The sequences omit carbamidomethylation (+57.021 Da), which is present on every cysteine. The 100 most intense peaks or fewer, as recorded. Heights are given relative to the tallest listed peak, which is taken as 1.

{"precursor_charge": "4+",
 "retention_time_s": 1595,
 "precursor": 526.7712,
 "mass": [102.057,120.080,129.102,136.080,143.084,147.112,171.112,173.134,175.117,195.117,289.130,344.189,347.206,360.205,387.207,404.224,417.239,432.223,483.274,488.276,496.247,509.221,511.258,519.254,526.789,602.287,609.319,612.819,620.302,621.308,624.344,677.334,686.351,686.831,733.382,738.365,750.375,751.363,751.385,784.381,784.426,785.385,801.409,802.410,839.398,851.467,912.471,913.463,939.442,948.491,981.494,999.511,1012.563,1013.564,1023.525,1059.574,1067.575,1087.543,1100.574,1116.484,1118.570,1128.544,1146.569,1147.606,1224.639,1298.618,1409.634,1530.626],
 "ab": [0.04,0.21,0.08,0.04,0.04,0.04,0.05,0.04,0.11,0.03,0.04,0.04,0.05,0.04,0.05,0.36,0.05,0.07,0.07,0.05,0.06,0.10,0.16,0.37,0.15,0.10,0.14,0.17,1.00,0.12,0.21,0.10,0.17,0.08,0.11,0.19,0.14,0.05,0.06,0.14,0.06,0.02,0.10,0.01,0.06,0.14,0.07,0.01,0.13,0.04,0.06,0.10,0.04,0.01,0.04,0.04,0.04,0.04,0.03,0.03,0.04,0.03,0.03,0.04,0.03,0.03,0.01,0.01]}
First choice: RPQEICKSPQFITDGATR (high)
Modifications: only the fixed ones
Chemical formula: C89H146N28O29S
Theoretical neutral mass: 2103.0531 Da
Error: +1.2 ppm
Explained intensity: 61%
Bond coverage: 12 of 17
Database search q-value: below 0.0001
Observed mass: 2103.056 Da
Fragment matches:
  175.117 y1
  347.206 y3
  404.224 y4
  519.254 y5
  620.302 y6
  733.382 y7
  511.258 b4
  624.344 b5
  784.381 b6
  912.471 b7
  999.511 b8
  1224.639 b10
  612.819 b10++
  686.351 b11++
  387.207 y4-NH3
  602.287 y6-H2O
  432.223 y8-NH3++
  496.247 y9-NH3++
  1087.543 y10-H2O
  981.494 b8-H2O
  677.334 b11-H2O++
  102.057 imm(E)
  120.080 imm(F)
  621.308 y6 13C
  785.385 b6 13C

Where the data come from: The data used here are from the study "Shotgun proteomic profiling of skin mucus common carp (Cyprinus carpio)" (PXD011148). The sample analysed here came from Cyprinus carpio. Mucus solubilized in urea/thiourea/CHAPS lysis buffer, sonicated; 1D SDS-PAGE, silver staining, in-gel trypsin digestion; nano-LC on a 25 cm PepMap C18 column, TripleTOF 5600+ with IDA library runs and SWATH quantification. Conditions of this sample: material: skin mucus; treatment: non-exposed control; group: non-exposed control. The protease here was trypsin. Source instrument: TripleTOF 5600.